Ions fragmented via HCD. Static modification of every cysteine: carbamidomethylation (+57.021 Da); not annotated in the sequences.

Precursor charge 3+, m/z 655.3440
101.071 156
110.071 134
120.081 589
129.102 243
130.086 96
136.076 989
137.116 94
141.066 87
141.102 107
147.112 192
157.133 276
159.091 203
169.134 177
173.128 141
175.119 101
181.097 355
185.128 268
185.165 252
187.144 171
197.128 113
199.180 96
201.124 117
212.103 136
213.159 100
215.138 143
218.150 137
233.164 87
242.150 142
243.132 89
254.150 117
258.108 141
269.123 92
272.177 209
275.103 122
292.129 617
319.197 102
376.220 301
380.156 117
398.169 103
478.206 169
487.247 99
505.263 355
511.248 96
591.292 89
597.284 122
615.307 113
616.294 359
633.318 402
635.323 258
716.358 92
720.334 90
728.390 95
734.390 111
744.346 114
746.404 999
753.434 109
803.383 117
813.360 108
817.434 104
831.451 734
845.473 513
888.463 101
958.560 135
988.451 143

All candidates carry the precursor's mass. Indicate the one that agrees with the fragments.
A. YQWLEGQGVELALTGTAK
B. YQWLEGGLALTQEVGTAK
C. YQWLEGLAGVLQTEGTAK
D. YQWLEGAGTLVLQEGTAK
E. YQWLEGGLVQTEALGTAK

D = YQWLEGAGTLVLQEGTAK. The matched b and y ions number 8 for A, 8 for B, 9 for C, 13 for D and 8 for E.

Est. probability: 0.99
Peak labels: 147.112 is y1, 218.150 is y2, 319.197 is y3, 376.220 is y4, 505.263 is y5, 633.318 is y6, 746.404 is y7, 845.473 is y8, 958.560 is y9, 292.129 is b2, 478.206 is b3, 591.292 is b4, 720.334 is b5, 129.102 is y1-18, 130.086 is y1-17, 201.124 is y2-17, 487.247 is y5-18, 615.307 is y6-18, 616.294 is y6-17, 728.390 is y7-18, 275.103 is b2-17, 988.451 is b9-18, 185.165 is LV-28 internal, 187.144 is TL-28 internal, 197.128 is TL-18 internal, 213.159 is LV internal, 215.138 is TL internal, 242.150 is LQ internal, 243.132 is LE internal, 258.108 is QE internal, 101.071 is immonium Q, 136.076 is immonium Y, 159.091 is immonium W